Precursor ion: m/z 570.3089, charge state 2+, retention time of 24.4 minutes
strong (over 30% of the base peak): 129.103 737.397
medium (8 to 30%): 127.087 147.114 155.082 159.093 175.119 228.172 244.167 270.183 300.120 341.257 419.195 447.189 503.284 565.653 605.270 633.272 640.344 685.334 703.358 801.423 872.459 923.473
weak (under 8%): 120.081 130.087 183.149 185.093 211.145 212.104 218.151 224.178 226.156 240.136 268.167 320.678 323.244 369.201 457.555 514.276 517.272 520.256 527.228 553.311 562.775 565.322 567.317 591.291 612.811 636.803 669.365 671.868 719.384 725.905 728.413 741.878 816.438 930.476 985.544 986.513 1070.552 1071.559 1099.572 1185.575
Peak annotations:
- y1 +K, 147.114
- y2 +A, 218.151
- y5 +TFT, 567.317
- y7 +AY, 801.423
- y8 +A, 872.459
- y9 +L, 985.544
- b2 +GP, 155.082
- b3 +L, 268.167
- y1-H2O, 129.103
- y1-NH3, 130.087
- a2, 127.087
- Imm-F, 120.081
Best match: GPLAAYTFTAK [90%]
Formula: C54H82N12O15
Theoretical neutral mass: 1138.6023 Da
Mass error: +0.9 ppm
Share of listed intensity explained: 29%
Bond coverage: 6 of 10
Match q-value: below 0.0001
From protein: Spore germination YpeB (DEACI_0389, A0A8S0WE16)
Residues: 267-277
Precursor neutral mass: 1138.603 Da
Order taken from the database: G1-P2, A5-Y6, T7-T9
Likely also present: VKLPSDFWPHGEVAK (3+, m/z 570.64): b2 228.172, b3 341.257, y5 503.284, y6 640.344, y7 737.397, y8 923.473, y9 1070.552, y10 1185.575

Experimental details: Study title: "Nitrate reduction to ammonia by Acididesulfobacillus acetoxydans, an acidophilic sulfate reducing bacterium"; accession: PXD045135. The origin of the sample is Acididesulfobacillus acetoxydans. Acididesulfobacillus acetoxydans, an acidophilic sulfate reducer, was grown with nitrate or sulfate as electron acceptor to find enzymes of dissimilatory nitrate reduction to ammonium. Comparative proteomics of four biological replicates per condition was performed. Recorded for this sample: strain: DSM 29876; material: cells; medium: anoxic basal medium with glycerol and yeast extract; time: mid-exponential phase; treatment: nitrate as electron acceptor (20 mM nitrate). Peptides were produced with trypsin as the protease. Precursors were fragmented using HCD; instrument: Orbitrap Exploris 480.